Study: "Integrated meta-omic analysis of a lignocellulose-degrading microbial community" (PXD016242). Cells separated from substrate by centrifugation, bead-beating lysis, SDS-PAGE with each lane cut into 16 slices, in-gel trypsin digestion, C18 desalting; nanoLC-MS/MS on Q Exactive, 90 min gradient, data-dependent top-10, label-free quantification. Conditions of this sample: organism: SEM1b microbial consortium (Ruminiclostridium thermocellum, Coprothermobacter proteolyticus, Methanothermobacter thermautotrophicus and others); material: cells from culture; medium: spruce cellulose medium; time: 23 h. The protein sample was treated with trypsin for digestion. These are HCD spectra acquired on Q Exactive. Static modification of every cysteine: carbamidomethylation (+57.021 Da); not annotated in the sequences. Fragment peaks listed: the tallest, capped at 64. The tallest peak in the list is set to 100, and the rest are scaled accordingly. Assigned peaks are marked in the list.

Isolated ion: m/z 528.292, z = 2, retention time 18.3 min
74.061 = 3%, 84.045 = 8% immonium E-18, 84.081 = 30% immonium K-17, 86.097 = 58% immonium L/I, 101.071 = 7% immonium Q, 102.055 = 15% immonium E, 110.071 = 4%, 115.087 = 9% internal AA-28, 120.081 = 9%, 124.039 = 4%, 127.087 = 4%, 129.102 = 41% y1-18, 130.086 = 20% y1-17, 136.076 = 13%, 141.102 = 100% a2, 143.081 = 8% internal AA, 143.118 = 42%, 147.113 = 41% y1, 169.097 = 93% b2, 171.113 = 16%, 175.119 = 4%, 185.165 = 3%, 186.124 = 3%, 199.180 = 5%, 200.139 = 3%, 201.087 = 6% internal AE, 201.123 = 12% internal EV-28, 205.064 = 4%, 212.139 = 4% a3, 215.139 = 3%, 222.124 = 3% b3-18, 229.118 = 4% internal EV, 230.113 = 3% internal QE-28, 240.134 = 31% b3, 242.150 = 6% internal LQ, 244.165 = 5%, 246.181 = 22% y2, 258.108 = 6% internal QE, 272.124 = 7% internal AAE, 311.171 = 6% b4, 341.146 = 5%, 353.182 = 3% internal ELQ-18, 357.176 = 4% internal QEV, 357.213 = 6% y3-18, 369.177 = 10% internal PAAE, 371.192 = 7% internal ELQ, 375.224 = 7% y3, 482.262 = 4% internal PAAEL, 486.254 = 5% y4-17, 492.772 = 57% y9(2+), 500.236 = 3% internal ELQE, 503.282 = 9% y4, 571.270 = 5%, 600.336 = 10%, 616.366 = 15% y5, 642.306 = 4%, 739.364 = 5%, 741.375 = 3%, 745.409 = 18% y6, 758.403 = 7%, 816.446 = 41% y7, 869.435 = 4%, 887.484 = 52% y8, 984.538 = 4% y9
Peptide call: APAAELQEVK [99%]
Modifications: none | Formula: C46H78N12O16 | Theoretical neutral mass: 1054.5659 Da | Species: Coprothermobacter proteolyticus | Observed mass: 1054.569 Da | Residues the ladder does not order: none